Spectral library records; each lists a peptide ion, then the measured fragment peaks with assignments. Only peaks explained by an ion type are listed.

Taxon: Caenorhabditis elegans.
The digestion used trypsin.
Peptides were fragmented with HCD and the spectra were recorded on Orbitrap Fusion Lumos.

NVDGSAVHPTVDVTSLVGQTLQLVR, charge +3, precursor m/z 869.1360
175.119 16 y1
186.124 29 a2
214.119 13 b2
274.187 6 y2
387.273 9 y3
515.332 12 y4
596.786 7 b12 2+
628.415 11 y5
646.320 6 b13 2+
729.464 22 y6
731.359 11 b15-H2O 2+
780.369 7 b8
787.895 6 b16-H2O 2+
857.524 17 y7
896.534 6 y8-H2O
897.525 9 y8-NH3
914.543 100 y8
996.585 6 y9-NH3
1013.611 53 y9
1077.526 5 b11
1126.692 7 y10
1192.561 15 b12
1196.646 8 y23 2+
1213.725 9 y11
1291.624 9 b13
1314.781 5 y12
1461.705 9 b15-H2O
1479.711 6 b15
1592.791 5 b16
1826.040 5 y17
Confidence: 99%